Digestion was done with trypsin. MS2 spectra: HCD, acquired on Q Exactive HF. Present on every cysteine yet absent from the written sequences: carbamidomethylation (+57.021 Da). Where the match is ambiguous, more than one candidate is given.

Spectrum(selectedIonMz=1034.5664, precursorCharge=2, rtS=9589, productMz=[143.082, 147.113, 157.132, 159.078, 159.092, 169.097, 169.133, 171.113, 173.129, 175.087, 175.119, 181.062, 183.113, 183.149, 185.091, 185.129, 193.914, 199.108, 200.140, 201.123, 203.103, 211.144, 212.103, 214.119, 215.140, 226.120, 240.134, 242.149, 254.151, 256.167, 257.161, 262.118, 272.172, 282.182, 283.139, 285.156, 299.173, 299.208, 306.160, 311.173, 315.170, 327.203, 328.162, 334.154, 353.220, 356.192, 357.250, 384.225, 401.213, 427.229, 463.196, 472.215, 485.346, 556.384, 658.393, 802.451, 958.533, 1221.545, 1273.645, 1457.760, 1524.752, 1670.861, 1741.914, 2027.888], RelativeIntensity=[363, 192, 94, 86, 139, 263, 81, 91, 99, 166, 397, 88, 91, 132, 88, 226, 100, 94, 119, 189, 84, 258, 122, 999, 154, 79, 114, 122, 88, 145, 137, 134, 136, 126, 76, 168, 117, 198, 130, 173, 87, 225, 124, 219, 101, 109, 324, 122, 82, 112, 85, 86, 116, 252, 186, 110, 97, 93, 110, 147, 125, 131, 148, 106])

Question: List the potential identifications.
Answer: AAALAGGVALDEAGVMDAKPLK (high)

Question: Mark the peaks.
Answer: 143.082 b2, 147.113 y1, 214.119 b3, 242.149 int. LAG, 256.167 int. AAL, 285.156 int. AGGV, 299.173 int. LAGG, 299.208 a4, 327.203 b4, 357.250 y3, 485.346 y4, 556.384 y5, 802.451 y7, 958.533 y9, 1273.645 y12, 1457.760 y14, 1741.914 y18

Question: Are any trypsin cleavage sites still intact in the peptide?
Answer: No site was missed.